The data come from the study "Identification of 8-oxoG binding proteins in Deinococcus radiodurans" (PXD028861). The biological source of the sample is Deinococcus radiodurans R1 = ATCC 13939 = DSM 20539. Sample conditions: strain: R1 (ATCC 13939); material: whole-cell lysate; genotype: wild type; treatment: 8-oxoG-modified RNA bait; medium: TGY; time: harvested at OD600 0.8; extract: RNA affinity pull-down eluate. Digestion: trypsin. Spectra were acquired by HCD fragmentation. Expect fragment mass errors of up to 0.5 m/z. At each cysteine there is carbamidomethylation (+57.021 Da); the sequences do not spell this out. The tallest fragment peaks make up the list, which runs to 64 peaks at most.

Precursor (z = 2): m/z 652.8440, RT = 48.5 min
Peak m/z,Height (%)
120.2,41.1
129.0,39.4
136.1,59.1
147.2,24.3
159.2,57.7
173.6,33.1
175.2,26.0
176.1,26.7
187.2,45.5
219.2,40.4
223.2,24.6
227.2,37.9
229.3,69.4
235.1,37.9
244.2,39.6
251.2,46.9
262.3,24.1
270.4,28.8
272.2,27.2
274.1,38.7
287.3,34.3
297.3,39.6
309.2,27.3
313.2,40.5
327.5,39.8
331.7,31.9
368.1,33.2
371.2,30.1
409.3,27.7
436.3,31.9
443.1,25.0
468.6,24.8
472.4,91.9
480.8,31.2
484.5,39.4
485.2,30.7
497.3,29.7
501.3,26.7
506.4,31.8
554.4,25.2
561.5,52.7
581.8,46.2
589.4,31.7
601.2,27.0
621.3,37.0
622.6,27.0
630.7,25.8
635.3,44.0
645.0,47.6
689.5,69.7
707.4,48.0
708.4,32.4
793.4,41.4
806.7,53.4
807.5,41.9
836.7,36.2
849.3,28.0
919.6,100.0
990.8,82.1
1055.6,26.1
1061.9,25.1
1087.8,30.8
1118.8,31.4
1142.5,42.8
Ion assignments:
175.2: y1
262.3: y2
707.4: y7
806.7: y8
919.6: y9
990.8: y10
1061.9: y11
1118.8: y12
187.2: b2
244.2: b3
501.3: y5-H2O
297.3: b4-H2O
159.2: a2
First choice: SVGAAIVTSADASR
ID confidence: high
Molecular formula: C53H93N17O21
Calculated monoisotopic mass: 1303.6732 Da
Error: +0.2 ppm
Intensity explained: 24%
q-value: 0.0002
Protein match: Methylenetetrahydrofolate--tRNA-(uracil-5-)-methyltransferase TrmFO (trmFO, Q9RXU7)
Organism: Deinococcus radiodurans
Observed mass: 1303.673 Da
Residues the ladder does not order: S1-V2, T8-A12